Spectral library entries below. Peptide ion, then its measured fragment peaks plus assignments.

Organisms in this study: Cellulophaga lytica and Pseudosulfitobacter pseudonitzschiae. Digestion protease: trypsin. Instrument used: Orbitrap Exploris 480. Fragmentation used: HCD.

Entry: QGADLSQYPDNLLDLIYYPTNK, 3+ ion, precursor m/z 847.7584
* (101.916, 0.063)
* (120.081, 0.069)
* (124.583, 0.067)
* (129.103, 0.081) = y1-H2O
* (136.076, 0.311) = Imm-Y
* (211.084, 0.068)
* (229.119, 0.106) = internal DL
* (261.157, 0.099) = y2
* (327.130, 0.182) = internal PDN
* (332.875, 0.067)
* (342.200, 0.074)
* (355.126, 0.122) = b4-NH3
* (372.151, 0.093) = b4
* (428.290, 0.078)
* (440.212, 0.199) = internal PDNL
* (442.231, 0.091) = y4-NH3
* (459.256, 1.000) = y4
* (468.210, 0.134) = b5-NH3
* (485.237, 0.080) = b5
* (506.312, 0.095)
* (514.328, 0.125)
* (603.278, 0.086)
* (622.321, 0.347) = y5
* (642.793, 0.140)
* (651.806, 0.358)
* (668.324, 0.470) = internal PDNLLD
* (669.336, 0.130)
* (682.319, 0.108) = b7-H2O
* (700.325, 0.124) = b7
* (701.916, 0.097)
* (785.388, 0.610) = y6
* (814.881, 0.064)
* (818.373, 0.132)
* (831.390, 0.108)
* (845.384, 0.134) = b8-H2O
* (863.387, 0.356) = b8
* (898.470, 0.301) = y7
* (1011.560, 0.096) = y8
* (1126.572, 0.331) = y9
* (1239.664, 0.177) = y10
* (1530.729, 0.087) = b14
Posterior probability: 99%

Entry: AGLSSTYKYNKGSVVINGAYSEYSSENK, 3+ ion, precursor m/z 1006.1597
* (111.837, 0.104)
* (129.102, 0.292) = y1-H2O
* (242.150, 0.221) = b3
* (246.109, 0.135)
* (261.155, 0.230) = y2
* (311.173, 0.154) = b4-H2O
* (329.182, 0.266) = b4
* (477.231, 0.180) = y4
* (501.314, 0.123)
* (564.263, 0.255) = y5
* (687.380, 0.173)
* (714.881, 0.253)
* (715.379, 0.296)
* (719.873, 0.122) = b14-H2O 2+
* (720.367, 0.136) = b14-NH3 2+
* (727.325, 0.264) = y6
* (728.874, 0.209) = b14 2+
* (729.375, 0.227) = b14 2+ isotope
* (746.378, 0.127)
* (755.385, 0.215)
* (755.900, 0.137)
* (758.414, 0.248)
* (764.419, 0.260)
* (764.915, 0.326)
* (769.902, 0.153) = b15-NH3 2+
* (778.415, 0.215) = b15 2+
* (778.911, 0.244) = b15 2+ isotope
* (820.949, 0.148)
* (821.450, 0.198)
* (834.958, 0.131) = b16 2+
* (835.452, 0.250) = b16 2+ isotope
* (856.360, 0.129) = y7
* (887.459, 0.319)
* (891.967, 0.146) = b17 2+
* (892.471, 0.179) = b17 2+ isotope
* (942.503, 0.319)
* (943.393, 0.475) = y8
* (956.000, 0.105) = b19 2+
* (988.496, 0.153)
* (1000.497, 0.206)
* (1000.821, 0.552)
* (1050.521, 0.466)
* (1085.532, 0.136) = b10
* (1105.520, 0.177)
* (1106.467, 0.456) = y9
* (1151.569, 0.314)
* (1169.586, 0.158)
* (1177.490, 0.146) = y10
* (1178.507, 0.152)
* (1215.604, 0.117)
* (1227.631, 0.120)
* (1234.525, 0.603) = y11
* (1251.088, 0.140)
* (1301.633, 0.104)
* (1314.657, 0.114)
* (1345.144, 0.137)
* (1348.565, 0.756) = y12
* (1376.688, 0.108)
* (1388.666, 0.185)
* (1461.654, 0.441) = y13
* (1463.636, 0.147)
* (1509.756, 1.000)
* (1560.720, 0.128) = y14
* (1561.717, 0.211) = y14 isotope
Posterior probability: 99%